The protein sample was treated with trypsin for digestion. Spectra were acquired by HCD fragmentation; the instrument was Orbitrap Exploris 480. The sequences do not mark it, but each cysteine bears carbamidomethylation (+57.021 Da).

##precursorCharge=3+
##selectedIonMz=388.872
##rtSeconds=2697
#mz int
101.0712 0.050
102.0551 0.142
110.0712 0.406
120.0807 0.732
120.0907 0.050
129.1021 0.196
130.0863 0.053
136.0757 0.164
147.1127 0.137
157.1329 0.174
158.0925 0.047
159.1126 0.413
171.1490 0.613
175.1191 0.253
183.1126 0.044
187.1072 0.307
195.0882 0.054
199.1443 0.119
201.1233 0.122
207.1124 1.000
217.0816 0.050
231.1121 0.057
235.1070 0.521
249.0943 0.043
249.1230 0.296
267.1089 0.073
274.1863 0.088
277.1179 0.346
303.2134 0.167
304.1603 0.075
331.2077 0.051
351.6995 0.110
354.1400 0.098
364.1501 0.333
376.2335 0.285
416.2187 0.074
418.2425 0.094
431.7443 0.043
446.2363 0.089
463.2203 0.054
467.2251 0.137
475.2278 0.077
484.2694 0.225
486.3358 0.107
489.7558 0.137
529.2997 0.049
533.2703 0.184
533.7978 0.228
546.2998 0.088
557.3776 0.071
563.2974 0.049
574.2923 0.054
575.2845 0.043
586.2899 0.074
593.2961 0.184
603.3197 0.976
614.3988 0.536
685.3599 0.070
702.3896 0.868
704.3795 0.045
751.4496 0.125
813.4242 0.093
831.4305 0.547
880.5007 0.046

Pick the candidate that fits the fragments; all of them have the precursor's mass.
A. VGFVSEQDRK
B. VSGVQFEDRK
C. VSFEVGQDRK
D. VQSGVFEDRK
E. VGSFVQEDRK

C
Series b and y, matched ions: 6 for A, 6 for B, 13 for C, 4 for D and 4 for E.

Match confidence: 99%
Peak assignments: 101.0712 immonium Q; 102.0551 immonium E; 120.0807 immonium F; 129.1021 y1-H2O; 130.0863 y1-NH3; 147.1127 y1; 159.1126 a2; 187.1072 b2; 303.2134 y2; 351.6995 y6²⁺; 364.1501 int SFE; 416.2187 y7²⁺; 418.2425 y3; 463.2203 b4; 489.7558 y8²⁺; 533.2703 y9²⁺; 546.2998 y4; 586.2899 y5-NH3; 603.3197 y5; 685.3599 y6-NH3; 702.3896 y6; 813.4242 y7-H2O; 831.4305 y7